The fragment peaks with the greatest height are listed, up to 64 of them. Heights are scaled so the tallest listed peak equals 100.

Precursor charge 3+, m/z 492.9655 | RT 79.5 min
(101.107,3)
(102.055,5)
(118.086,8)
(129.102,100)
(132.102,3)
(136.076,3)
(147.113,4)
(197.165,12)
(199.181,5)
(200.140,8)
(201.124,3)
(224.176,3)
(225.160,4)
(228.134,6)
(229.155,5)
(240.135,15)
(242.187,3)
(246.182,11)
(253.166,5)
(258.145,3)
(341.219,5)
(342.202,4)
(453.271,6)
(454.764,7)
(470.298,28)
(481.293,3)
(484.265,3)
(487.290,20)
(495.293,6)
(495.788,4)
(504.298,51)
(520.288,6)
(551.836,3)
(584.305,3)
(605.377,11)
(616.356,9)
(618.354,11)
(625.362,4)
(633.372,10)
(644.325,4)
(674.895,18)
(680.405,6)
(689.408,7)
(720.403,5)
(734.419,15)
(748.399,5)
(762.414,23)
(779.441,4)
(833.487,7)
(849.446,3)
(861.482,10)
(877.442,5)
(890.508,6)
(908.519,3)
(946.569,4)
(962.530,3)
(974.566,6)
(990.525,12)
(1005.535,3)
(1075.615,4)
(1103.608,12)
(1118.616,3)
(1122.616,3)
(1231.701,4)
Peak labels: y1 (118.086), y2 (246.182), y8^2 (504.298), y9 (1122.616), y10^2 (618.354), y11^2 (674.895), b2 (242.187), b4 (470.298), b8^2 (495.293), b9^2 (551.836), b10 (1231.701), b10^2 (616.356), b11^2 (680.405), y2-17 (229.155), y8-17^2 (495.788), b2-18 (224.176), b2-17 (225.160), b4-17 (453.271), a1 (101.107), precursor-17^3 (487.290), LLD internal (342.202), IRSY internal (520.288), immonium E (102.055), immonium Y (136.076)
Possible sequences:
  KLLDIRSYLEKV (confidence 0.99)
Modifications: none | Formula: C68H117N17O19 | Bond coverage: 8 of 11 | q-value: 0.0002 | Protein: 26S proteasome non-ATPase regulatory subunit 7 (PSMD7, P51665) | Location: 204-215

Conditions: Sample source (organism): Homo sapiens. Conditions of this sample: run type: fraction series; strain: SK-N-MC expressing HLA-A*02:01; material: cells; health: Ewing sarcoma; treatment: interferon gamma; dose: 100 IU/mL; time: 24 h; extract: HLA class I peptides (bb7.2 immunoprecipitation); fraction: 1. Undigested sample; no protease applied. Setup: Orbitrap Fusion, HCD.